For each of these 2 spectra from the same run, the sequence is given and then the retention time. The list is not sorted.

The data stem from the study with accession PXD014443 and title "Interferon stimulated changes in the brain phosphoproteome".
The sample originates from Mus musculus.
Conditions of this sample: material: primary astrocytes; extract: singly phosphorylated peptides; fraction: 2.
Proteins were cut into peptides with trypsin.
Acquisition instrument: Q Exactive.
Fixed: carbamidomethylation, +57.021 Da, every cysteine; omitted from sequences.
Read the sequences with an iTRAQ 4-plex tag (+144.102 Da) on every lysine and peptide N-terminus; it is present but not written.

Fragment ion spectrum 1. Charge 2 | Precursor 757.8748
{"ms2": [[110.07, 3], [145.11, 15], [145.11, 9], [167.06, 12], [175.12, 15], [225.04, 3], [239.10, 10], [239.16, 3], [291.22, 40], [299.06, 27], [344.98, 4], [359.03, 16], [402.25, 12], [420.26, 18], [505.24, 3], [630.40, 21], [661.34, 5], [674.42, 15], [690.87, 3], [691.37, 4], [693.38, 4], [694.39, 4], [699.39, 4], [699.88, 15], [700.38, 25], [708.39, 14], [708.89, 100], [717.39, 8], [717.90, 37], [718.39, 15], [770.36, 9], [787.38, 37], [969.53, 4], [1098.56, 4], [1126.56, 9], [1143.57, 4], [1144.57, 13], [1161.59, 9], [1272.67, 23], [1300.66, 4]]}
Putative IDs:
* GSSERGS[Phospho]PIEK | 0.99
Interpreted peaks:
- cleaved tag, 145.11
- y1, 291.22
- y2-H2O, 402.25
- y2, 420.26
- b4, 505.24
- y4, 630.40
- b5, 661.34
- precursor-H3PO4^2+, 708.89
- b7-H3PO4, 787.38
- b10-H3PO4, 1126.56
Eluted at 44.8 min

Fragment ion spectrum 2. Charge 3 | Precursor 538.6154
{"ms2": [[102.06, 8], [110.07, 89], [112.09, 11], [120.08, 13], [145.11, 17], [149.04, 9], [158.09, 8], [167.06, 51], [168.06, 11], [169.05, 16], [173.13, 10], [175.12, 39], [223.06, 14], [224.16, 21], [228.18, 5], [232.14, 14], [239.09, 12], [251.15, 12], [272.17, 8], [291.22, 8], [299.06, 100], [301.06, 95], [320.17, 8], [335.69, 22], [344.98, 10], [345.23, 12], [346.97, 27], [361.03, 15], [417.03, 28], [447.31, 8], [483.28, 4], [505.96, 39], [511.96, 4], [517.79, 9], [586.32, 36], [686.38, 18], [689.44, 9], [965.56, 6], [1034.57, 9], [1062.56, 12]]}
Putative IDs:
* SIHS[Phospho]FELEKR | 0.99
Interpreted peaks:
- Imm-E, 102.06
- Imm-H, 110.07
- Imm-R-NH3, 112.09
- Imm-F, 120.08
- cleaved tag, 145.11
- y1-NH3, 158.09
- y1, 175.12
- y2^2+, 224.16
- b1, 232.14
- b2, 345.23
- y2, 447.31
- y6^2+, 483.28
- precursor-H3PO4^3+, 505.96
- y7-H3PO4^2+, 517.79
- y8-H3PO4^2+, 586.32
- y4, 689.44
- y6, 965.56
- y7-H3PO4, 1034.57
Eluted at 80.6 min